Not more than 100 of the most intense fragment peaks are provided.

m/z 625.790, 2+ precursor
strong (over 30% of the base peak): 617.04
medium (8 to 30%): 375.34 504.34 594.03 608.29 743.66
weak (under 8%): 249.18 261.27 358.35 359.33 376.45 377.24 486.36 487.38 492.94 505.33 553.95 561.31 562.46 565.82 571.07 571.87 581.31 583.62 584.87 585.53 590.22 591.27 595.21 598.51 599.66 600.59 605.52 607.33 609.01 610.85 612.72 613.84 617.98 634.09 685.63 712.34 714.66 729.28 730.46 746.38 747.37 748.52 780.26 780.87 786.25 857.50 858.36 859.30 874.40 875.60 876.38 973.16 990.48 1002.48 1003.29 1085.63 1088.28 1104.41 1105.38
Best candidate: M[+15.9949]TQQELENNK (0.99)
Mods: oxidation on M1
Calculated mass: 1249.5609 Da
Bond coverage: 7 of 9
Order not shown by the fragments: M1-T2, E5-L6
Peak identities: b2 249.18; y2 261.27; y3 375.34; y3 M+1 376.45; b3 377.24; y4 504.34; precursor-H2O++ 617.04; y6 746.38; y7-NH3 857.50; b7-H2O 858.36; y7 874.40; y7 M+1 875.60; b7 876.38; b8 990.48; y8 1002.48; y8 M+1 1003.29; b9 1104.41; b9 M+1 1105.38

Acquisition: The study's record names Bathymodiolus thermophilus and Bathymodiolus azoricus. Experimental condition: material: gill tissue. Proteins were proteolysed with trypsin. Fragment tolerance: 0.5 m/z.